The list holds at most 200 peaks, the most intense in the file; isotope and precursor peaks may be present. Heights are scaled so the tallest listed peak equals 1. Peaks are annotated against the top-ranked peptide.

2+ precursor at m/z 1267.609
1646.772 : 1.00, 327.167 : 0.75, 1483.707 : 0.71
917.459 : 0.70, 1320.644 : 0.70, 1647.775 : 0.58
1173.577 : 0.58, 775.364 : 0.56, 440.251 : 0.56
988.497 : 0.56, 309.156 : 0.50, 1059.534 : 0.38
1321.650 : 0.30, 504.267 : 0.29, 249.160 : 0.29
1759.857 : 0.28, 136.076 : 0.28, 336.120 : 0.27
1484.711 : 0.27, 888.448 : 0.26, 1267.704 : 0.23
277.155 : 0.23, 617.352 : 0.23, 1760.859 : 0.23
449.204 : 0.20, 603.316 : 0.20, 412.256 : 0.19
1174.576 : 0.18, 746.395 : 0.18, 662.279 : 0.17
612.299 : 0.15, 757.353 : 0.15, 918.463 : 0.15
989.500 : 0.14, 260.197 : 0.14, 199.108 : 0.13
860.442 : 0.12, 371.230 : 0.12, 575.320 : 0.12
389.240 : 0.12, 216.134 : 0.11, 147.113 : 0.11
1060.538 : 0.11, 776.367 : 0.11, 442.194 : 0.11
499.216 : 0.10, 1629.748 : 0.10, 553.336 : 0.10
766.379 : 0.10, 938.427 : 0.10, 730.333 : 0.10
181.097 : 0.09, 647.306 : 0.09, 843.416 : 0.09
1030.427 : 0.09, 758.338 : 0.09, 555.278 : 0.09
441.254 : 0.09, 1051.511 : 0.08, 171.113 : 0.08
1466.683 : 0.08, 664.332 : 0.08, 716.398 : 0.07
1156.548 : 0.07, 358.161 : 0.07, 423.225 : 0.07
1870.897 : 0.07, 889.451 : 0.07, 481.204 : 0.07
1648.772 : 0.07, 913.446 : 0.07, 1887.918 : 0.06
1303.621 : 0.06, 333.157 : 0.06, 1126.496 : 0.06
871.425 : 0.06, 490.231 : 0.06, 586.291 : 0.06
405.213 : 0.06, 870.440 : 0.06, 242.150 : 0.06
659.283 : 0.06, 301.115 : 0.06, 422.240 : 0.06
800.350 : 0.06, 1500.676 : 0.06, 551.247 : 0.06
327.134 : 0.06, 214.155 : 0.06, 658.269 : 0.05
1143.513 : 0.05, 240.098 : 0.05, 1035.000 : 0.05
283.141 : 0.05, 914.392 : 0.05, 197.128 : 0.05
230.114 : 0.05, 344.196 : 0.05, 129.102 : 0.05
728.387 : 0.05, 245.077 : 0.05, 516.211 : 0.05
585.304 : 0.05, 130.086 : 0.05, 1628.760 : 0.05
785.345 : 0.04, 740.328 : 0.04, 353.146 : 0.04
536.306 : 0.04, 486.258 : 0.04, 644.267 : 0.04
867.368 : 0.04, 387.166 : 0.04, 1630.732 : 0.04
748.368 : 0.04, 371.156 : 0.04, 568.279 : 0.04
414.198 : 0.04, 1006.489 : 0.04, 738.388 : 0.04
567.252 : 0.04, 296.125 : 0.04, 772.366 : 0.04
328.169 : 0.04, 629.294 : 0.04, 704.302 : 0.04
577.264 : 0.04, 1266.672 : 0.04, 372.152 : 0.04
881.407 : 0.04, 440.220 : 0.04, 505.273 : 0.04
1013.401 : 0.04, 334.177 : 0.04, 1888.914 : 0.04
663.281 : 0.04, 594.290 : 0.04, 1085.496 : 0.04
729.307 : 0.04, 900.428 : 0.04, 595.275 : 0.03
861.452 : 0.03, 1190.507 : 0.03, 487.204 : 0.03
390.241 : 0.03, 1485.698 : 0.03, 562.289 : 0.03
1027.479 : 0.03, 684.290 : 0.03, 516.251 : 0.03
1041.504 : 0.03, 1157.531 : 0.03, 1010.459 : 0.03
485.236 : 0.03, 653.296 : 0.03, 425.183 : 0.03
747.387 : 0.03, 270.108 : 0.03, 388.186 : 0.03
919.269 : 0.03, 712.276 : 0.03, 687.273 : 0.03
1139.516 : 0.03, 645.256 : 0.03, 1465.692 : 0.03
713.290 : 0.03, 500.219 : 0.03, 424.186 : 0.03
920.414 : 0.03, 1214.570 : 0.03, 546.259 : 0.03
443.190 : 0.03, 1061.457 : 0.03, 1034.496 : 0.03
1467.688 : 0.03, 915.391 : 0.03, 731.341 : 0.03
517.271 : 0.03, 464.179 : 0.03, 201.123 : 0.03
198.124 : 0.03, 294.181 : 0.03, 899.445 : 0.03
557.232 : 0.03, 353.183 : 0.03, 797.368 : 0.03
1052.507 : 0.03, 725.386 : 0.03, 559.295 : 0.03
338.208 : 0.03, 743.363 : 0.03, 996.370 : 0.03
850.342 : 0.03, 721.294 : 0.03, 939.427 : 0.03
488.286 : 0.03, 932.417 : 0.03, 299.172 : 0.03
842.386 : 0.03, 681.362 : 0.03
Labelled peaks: y1 147.11, y2 260.20, y3 389.24, y4 504.27, y5 617.35, y6 746.40, y7 860.44, y8 917.46, y9 988.50, y10 1059.53, y11 1173.58, y12 1320.64, y13 1483.71, y14 1646.77, y15 1759.86, y16 1887.92, b2 277.16, b3 334.18, b4 449.20, b5 546.26, b6 647.31, b7 775.36, b8 888.45, b9 1051.51, b10 1214.57, y1-H2O 129.10, y1-NH3 130.09, y3-H2O 371.23, y4-H2O 486.26, y6-H2O 728.39, y7-NH3 843.42, y8-H2O 899.45, y8-NH3 900.43, y11-NH3 1156.55, y12-NH3 1303.62, y13-H2O 1465.69, y13-NH3 1466.68, y14-H2O 1628.76, y14-NH3 1629.75, y16-NH3 1870.90, y18-NH3++ 1035.00, b6-H2O 629.29, b7-H2O 757.35, b7-NH3 758.34, b8-H2O 870.44, b8-NH3 871.43, a2 249.16, int. PT-CO 171.11, int. PT-H2O 181.10, int. PT 199.11, int. QI-CO 214.16, int. TQ 230.11, int. QI 242.15, int. DE 245.08, int. GDP 270.11, int. GNE 301.12, int. PTQ-H2O 309.16, int. YY 327.13, int. PTQ 327.17, int. FNA 333.16, int. YGD 336.12, int. EID 358.16, int. GDPT 371.16, int. AGNE 372.15, int. QIY 405.21, int. GNEI 414.20, int. YFN 425.18, int. IYY 440.22, int. PTQI 440.25, int. DPTQ 442.19, int. EIDE 487.20, int. QIYY 568.28, int. PTQIY 603.32, int. PTQIYY 766.38, Imm-Y 136.08, int. PTQ isotope 328.17, y3 isotope 390.24, int. PTQI isotope 441.25, y4 isotope 505.27, b7 isotope 776.37, y7 isotope 861.45, b8 isotope 889.45, y8 isotope 918.46, y9 isotope 989.50, b9 isotope 1052.51, y10 isotope 1060.54, y11 isotope 1174.58, y12 isotope 1321.65, y13-NH3 isotope 1467.69, y13 isotope 1484.71, y14 isotope 1647.78, y14 2nd isotope 1648.77, y15 isotope 1760.86, y16 isotope 1888.91
Candidate: IYGDPTQIYYFNAAGNEIDEIK
Posterior probability: 0.99
Formula: C116H168N26O38
Theoretical neutral mass: 2533.2013 Da
Matched intensity: 75%
Backbone bonds with an ion: 20 of 21
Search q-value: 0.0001
Measured neutral mass: 2533.203 Da
Order not shown by the fragments: I1-Y2

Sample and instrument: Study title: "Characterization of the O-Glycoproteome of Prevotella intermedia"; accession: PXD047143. Sample organism: Prevotella intermedia ATCC 25611 = DSM 20706. Sample conditions: strain: ATCC 25611. Peptides were produced with trypsin as the protease. The peptides were measured on Orbitrap Fusion Lumos.